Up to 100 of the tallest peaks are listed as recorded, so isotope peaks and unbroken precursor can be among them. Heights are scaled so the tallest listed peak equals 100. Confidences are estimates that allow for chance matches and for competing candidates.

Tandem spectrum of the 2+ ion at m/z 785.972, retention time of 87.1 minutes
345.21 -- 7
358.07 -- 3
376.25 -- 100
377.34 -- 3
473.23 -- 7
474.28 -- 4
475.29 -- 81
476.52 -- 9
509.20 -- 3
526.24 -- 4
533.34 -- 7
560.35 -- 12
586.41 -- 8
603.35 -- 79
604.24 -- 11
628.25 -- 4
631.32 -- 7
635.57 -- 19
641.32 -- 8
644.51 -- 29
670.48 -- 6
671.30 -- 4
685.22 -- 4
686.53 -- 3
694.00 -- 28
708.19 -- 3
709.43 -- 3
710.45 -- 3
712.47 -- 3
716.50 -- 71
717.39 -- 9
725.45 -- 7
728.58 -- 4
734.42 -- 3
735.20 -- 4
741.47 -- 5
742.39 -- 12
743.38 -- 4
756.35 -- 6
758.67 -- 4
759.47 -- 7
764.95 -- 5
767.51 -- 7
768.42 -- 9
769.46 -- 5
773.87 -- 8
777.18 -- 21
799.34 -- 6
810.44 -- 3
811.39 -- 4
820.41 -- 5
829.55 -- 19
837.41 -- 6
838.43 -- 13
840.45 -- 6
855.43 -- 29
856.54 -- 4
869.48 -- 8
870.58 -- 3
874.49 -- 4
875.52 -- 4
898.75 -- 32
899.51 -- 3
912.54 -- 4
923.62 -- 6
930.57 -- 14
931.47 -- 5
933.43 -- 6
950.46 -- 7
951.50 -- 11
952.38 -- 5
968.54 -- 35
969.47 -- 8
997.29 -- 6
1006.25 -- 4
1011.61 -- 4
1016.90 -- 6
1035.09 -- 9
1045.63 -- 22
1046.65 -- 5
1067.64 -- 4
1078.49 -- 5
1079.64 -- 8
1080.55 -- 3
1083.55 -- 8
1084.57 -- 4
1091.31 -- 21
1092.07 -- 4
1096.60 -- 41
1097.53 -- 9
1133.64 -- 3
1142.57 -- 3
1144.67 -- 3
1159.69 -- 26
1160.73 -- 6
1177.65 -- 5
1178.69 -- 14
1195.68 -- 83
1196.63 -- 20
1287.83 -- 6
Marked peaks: y1 +K(tmt) 376.25; y2 +V 475.29; y3 +Q 603.35; y4 +L 716.50; y5 +L 829.55; y6 +T 930.57; y7 +D 1045.63; y8 +N 1159.69; y9 +Q 1287.83; y9(2+) 644.51; y10(2+) +V 694.00; b5 526.24; b6 +D 641.32; b7 +T 742.39; b8 +L 855.43; b9 +L 968.54; b10 +Q 1096.60; b11 +V 1195.68; y3-NH3 586.41; y6-H2O 912.54; y9-H2O(2+) 635.57; b5-NH3 509.20; b8-H2O 837.41; b8-NH3 838.43; b9-H2O 950.46; b9-NH3 951.50; b10-H2O 1078.49; b10-NH3 1079.64; b11-H2O 1177.65; b11-NH3 1178.69; prec-H2O(2+) 777.18; y1 isotope 377.34; y3 isotope 604.24; y4 isotope 717.39; b7 isotope 743.38; b8 isotope 856.54; y6 isotope 931.47; b9-NH3 isotope 952.38; b9 isotope 969.47; y7 isotope 1046.65; b10-NH3 isotope 1080.55; b10 isotope 1097.53; y8 isotope 1160.73; b11 isotope 1196.63
Assignment: ALVQNDTLLQVK(tmt) - 99%
Modified residues: a TMT 6/10/11-plex tag on K12 | Chemical formula: C67[13C]4H124N17[15N]O21 | Matched intensity: 73% | Cleavages seen: 10 of 11 | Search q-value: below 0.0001 | Protein's organism: Homo sapiens | Measured neutral mass: 1569.929 Da | Order not shown by the fragments: A1-L2

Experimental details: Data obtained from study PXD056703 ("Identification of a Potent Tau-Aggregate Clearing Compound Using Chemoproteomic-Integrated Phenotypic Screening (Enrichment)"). In terms of species, the sample is from Homo sapiens. Experimental condition: strain: SH-SY5Y; material: cell lysate; extract: streptavidin enrichment of probe-labelled proteins. The proteins had been digested by trypsin. Mass spectrometer Orbitrap Fusion Lumos, fragmentation CID. Fragment m/z values are accurate only to about 0.5.